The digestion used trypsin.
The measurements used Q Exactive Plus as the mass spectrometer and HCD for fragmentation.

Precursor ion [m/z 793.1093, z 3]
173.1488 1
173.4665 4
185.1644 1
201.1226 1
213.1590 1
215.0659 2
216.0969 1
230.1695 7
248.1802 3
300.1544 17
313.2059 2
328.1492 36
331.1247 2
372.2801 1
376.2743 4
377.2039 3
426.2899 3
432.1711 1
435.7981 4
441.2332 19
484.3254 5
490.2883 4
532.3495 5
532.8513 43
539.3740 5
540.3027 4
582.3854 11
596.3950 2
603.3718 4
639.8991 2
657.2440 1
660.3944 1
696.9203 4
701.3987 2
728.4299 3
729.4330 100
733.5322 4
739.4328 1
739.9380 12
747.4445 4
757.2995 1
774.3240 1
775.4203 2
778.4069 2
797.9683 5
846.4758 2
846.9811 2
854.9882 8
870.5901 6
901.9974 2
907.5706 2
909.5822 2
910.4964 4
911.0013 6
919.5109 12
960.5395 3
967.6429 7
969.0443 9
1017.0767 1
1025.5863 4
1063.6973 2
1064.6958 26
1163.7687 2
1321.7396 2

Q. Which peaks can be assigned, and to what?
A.
- y1 +K(tmt), 376.2743
- y2 +K(tmt), 733.5322
- y3 +H, 870.5901
- y3(2+), 435.7981
- y4 +P, 967.6429
- y4(2+), 484.3254
- y5 +P, 1064.6958
- y5(2+), 532.8513
- y6 +V, 1163.7687
- y6(2+), 582.3854
- y7(2+) +D, 639.8991
- y8(2+) +N, 696.9203
- y9(2+) +T, 747.4445
- y10(2+) +T, 797.9683
- y11(2+) +N, 854.9882
- y12(2+) +E, 919.5109
- y13(2+) +V, 969.0443
- y14(2+) +L, 1025.5863
- b2 +(ac)-GD, 215.0659
- b3 +I, 328.1492
- b4 +L, 441.2332
- b5 +V, 540.3027
- y11-NH3(2+), 846.4758
- y12-H2O(2+), 910.4964
- y12-NH3(2+), 911.0013
- y13-NH3(2+), 960.5395
- y14-NH3(2+), 1017.0767
- a3, 300.1544
- internal-LV-CO, 185.1644
- internal-LV, 213.1590
- internal-NT, 216.0969
- internal-TND, 331.1247
- internal-TTND, 432.1711
- whole tag, 230.1695
- y11-NH3(2+) 13C, 846.9811

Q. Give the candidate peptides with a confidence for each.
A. (ac)-GDILVENTTNDVPPHK(tmt)K(tmt) 99%

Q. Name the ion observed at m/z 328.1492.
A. That peak, m/z 328.1492, is b3: the first 3 residues (GDI), charge 1+.